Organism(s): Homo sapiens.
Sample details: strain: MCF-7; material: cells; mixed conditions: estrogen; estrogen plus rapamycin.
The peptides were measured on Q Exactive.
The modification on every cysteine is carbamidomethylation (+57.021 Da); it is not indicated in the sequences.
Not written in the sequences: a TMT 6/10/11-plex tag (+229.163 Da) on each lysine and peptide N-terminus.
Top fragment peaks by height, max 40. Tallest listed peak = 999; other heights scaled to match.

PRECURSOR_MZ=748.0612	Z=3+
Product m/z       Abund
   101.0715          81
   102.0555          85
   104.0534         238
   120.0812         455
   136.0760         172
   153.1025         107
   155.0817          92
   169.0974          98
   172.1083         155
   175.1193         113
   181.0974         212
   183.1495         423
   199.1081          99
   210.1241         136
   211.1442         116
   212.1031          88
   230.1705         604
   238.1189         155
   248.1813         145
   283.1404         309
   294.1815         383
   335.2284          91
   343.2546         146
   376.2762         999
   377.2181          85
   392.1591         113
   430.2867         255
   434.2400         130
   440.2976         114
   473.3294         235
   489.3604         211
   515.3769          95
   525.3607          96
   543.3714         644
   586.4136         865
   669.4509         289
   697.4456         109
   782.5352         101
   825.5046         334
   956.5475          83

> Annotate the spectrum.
{"y1": 376.2762, "y2": 489.3604, "y3": 586.4136, "b1": 343.2546, "b2": 430.2867, "b3": 543.3714, "b5": 697.4456, "b6": 825.5046, "b7": 956.5475, "y4-98": 669.4509, "y4-98^2": 335.2284, "y5-98": 782.5352, "y6-98^2": 440.2976, "b3-18": 525.3607, "a3": 515.3769, "internal PG": 155.0817, "internal LP-28": 183.1495, "internal LP": 211.1442, "internal PGQ": 283.1404, "internal T[Phospho]PI": 392.1591, "Q immonium": 101.0715, "M immonium": 104.0534, "cleaved tag": 230.1705}

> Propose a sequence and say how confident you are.
ISLPGQMAGT[Phospho]PIT[Phospho]PLK
Posterior probability: 99%
Lower-ranked matches: n/a

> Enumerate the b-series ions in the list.
b1, b2, b3, b5, b6 and b7.